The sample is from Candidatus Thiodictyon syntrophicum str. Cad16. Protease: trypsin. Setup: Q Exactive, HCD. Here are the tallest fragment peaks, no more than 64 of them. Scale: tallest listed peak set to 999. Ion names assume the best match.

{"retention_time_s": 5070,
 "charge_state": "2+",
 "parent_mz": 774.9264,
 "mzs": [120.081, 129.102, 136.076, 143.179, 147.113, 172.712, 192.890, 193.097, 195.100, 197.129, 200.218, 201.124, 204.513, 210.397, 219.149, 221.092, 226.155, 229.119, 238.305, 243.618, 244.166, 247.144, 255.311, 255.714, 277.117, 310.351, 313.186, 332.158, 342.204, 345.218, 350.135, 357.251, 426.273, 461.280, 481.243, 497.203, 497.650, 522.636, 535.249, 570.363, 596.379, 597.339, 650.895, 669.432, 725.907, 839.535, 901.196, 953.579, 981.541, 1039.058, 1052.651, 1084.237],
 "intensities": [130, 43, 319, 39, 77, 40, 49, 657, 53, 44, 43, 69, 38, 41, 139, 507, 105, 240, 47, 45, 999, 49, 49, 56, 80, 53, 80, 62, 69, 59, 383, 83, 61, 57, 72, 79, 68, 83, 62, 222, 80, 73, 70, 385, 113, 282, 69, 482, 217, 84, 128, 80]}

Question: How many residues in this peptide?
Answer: 15 residues in total.

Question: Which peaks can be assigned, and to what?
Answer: y1 at 147.113 | y2 at 244.166 | y3 at 357.251 | y6 at 570.363 | y7 at 669.432 | y9 at 839.535 | y10 at 953.579 | y11 at 1052.651 | b2 at 221.092 | b3 at 350.135 | b4 at 497.203 | y1-H2O at 129.102 | y2-H2O at 226.155 | a2 at 193.097 | internal-FV-CO at 219.149 | internal-FV at 247.144 | internal-EF at 277.117 | internal-VGGV at 313.186 | imm(F) at 120.081 | imm(Y) at 136.076

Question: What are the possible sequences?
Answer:
1. GYEFVNGIVGGVIPK [confident]

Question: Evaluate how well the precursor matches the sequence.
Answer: Calculated m/z 774.9247 implies an error of +2.2 ppm.

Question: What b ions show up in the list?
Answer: b2, b3 and b4.